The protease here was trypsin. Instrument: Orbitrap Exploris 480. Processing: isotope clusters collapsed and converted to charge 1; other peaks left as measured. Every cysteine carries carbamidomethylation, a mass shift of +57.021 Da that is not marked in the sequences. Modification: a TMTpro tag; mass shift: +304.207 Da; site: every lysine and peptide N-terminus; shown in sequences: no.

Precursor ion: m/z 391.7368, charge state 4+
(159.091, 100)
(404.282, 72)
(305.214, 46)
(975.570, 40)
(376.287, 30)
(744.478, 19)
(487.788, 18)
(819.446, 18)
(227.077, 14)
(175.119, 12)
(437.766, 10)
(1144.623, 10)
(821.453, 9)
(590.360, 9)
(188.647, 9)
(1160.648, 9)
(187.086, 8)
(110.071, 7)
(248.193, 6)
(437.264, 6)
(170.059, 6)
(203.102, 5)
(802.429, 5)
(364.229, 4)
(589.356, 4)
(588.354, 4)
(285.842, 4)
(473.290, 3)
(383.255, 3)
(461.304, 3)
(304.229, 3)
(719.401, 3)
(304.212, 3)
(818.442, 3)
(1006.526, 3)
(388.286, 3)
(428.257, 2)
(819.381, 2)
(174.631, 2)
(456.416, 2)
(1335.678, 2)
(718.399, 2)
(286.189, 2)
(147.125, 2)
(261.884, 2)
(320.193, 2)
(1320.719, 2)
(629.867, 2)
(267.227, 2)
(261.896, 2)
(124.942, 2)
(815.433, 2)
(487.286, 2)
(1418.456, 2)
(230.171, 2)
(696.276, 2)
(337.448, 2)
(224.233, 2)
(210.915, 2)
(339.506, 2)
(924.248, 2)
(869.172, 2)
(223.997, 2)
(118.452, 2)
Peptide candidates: {"VWTEHKR": 0.99}
Chemical formula: C59[13C]14H116N16[15N]4O17; Monoisotopic mass: 1562.9178 Da; Mass error: +0.2 ppm; Bond coverage: 6 of 6; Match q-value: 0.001; Neutral mass: 1562.918 Da; Residues whose order the peaks leave open: none
Marked peaks: 159.091: imm(W); 404.282: b1; 305.214: cleaved tag; 376.287: a1; 744.478: y3; 487.788: y5++; 175.119: y1; 590.360: b2; 1160.648: y6; 110.071: imm(H); 437.264: y4++; 364.229: y3-NH3++; 304.212: y2++; 428.257: y4-H2O++